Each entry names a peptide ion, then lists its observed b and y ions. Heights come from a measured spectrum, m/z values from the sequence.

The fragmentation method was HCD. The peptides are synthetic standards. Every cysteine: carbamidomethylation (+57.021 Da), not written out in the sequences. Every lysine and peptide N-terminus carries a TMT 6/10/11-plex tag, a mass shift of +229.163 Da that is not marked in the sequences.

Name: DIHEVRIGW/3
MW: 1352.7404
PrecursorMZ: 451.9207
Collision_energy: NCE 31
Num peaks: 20
205.0972 160 y1
262.1186 50 y2
298.1737 260 b3²⁺
345.1971 889 b1
362.6950 140 b4²⁺
375.2027 10 y3
412.2292 50 b5²⁺
448.7405 350 y7²⁺
458.2812 929 b2
490.2798 90 b6²⁺
505.2825 100 y8²⁺
531.3038 120 y4
546.8218 10 b7²⁺
575.3325 80 b8²⁺
595.3401 120 b3
630.3722 609 y5
724.3827 30 b4
759.4148 999 y6
823.4511 20 b5
896.4737 60 y7

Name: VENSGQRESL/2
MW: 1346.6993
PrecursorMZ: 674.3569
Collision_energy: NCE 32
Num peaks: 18
132.1019 129 y1
219.1339 354 y2
329.2386 838 b1
348.1765 64 y3
458.2812 806 b2
500.7723 967 b7²⁺
504.2776 97 y4
565.2936 870 b8²⁺
572.3242 387 b3
608.8096 774 b9²⁺
632.3362 64 y5
659.3562 999 b4
689.3577 161 y6
716.3776 387 b5
776.3897 226 y7
844.4362 419 b6
890.4326 548 y8
1019.4752 709 y9

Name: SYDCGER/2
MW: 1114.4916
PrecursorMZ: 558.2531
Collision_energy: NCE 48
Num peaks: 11
175.1190 999 y1
304.1616 40 y2
317.2022 230 b1
361.1830 90 y3
480.2656 190 b2
521.2137 579 y4
595.2925 519 b3
636.2406 80 y5
755.3232 80 b4
812.3446 80 b5
941.3872 30 b6

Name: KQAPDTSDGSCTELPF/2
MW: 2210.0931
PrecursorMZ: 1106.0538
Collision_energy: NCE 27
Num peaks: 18
263.1390 230 y2
376.2231 40 y3
587.4281 20 b1
651.3587 150 b8²⁺
715.4867 20 b2
723.3854 20 b10²⁺
786.5238 60 b3
803.4008 50 b11²⁺
853.9246 100 b12²⁺
910.3975 10 y8
918.4459 869 b13²⁺
974.9880 999 b14²⁺
998.6035 60 b5
1023.5143 30 b15²⁺
1099.6511 10 b6
1186.6832 10 b7
1301.7102 40 b8
1835.8845 10 b13

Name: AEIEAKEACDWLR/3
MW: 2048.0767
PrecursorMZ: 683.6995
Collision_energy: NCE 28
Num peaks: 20
175.1190 235 y1
288.2030 15 y2
301.2073 44 b1
430.2499 88 b2
474.2823 617 y3
543.3340 29 b3
550.8394 88 b6²⁺
615.3607 162 b7²⁺
650.8793 88 b8²⁺
653.8424 29 y8²⁺
672.3766 132 b4
689.3610 235 y9²⁺
730.8946 44 b9²⁺
753.8823 44 y10²⁺
788.4081 999 b10²⁺
810.4243 103 y11²⁺
820.3770 44 y6
874.9456 44 y12²⁺
881.4478 118 b11²⁺
937.9897 132 b12²⁺